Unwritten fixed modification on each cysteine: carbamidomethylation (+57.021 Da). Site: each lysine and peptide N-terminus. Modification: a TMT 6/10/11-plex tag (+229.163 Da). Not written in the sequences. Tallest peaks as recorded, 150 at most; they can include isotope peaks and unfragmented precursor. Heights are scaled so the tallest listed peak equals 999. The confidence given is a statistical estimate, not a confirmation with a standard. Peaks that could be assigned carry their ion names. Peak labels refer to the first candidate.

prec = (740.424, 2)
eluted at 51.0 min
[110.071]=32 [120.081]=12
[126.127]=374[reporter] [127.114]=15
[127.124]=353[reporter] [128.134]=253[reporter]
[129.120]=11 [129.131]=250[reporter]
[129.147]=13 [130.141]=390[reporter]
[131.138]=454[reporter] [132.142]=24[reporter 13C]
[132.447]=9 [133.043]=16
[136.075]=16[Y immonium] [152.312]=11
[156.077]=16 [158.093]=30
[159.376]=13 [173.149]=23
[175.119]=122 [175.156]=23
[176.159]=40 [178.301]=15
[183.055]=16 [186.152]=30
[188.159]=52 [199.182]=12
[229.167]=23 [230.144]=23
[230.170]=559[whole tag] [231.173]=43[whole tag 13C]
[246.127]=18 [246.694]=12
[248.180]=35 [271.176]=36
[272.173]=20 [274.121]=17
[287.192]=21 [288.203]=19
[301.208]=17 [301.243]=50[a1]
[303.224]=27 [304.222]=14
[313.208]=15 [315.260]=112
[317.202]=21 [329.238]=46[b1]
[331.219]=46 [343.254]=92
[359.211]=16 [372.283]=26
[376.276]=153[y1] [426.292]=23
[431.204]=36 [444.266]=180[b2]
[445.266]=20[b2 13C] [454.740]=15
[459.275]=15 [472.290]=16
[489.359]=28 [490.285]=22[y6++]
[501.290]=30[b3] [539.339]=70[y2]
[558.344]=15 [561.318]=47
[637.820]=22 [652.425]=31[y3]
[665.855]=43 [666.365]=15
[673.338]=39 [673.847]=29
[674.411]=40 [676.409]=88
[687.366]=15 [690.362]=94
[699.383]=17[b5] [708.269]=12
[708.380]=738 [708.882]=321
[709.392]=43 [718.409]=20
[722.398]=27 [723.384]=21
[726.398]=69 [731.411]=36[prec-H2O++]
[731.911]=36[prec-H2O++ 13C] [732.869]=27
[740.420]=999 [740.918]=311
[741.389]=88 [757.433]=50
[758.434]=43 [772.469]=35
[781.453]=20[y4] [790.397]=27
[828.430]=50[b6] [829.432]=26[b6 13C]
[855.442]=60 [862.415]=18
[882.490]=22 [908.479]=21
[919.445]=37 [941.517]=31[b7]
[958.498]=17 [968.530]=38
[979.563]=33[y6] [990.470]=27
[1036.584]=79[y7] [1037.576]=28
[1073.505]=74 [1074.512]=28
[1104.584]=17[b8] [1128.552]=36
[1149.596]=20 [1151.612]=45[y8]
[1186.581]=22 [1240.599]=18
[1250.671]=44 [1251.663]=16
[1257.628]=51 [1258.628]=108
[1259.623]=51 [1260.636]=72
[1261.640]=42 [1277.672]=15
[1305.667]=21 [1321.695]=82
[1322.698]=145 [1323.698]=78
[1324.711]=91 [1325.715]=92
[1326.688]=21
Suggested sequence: VDGPTEIYK
P(correct): 99%
Also possible: none
Share of listed intensity explained: 38% | Neutral mass: 1478.833 Da | Peptide ends: one end was not made by the enzyme | Order not fixed by the main ion series: P4-T5

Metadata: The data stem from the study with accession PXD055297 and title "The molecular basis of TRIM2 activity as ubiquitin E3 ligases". The study covers Homo sapiens and Mus musculus. Recorded for this sample: method: TMT isobaric labelling, high pH reversed-phase fractionation, nanoLC-MS/MS DDA; fraction: fraction 10. Digestion of the proteins employed trypsin. Tandem mass spectra were obtained by HCD.